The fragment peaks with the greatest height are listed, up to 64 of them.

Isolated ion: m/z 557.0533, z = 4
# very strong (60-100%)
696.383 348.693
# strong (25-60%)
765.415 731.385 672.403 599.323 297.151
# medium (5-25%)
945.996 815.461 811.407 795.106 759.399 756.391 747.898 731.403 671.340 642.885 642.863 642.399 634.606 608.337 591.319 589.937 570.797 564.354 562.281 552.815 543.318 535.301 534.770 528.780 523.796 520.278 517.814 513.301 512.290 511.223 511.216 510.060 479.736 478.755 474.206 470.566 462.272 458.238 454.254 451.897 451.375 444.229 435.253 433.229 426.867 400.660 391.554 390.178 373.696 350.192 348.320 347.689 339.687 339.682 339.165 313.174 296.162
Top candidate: SGRMSVLKNLQSLDPSHRIS [0.90]
Elemental formula: C93H161N31O30S; Matched intensity: 31%; Cleavages seen: 5 of 19; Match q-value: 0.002; Species: Mus musculus; Precursor neutral mass: 2224.184 Da; Order not fixed by the main ion series: S1-L7, K8-L13, H17-S20
Peak labels: 339.687 [y6-H2O(2+)] | 348.693 [y6(2+)] | 478.755 [b9-NH3(2+)] | 512.290 [y4] | 535.301 [b10-NH3(2+)] | 599.323 [y5] | 696.383 [y6] | 731.385 [b7] | 747.898 [y13(2+)] | 756.391 [b14-H2O(2+)] | 765.415 [b14(2+)] | 811.407 [y7]

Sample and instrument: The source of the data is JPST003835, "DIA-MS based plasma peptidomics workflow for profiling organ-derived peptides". organism=Mus musculus. Recorded for this sample: material: hippocampus; extract: endogenous peptide extract. Sample preparation did not include digestion with a protease. Instrument: timsTOF HT.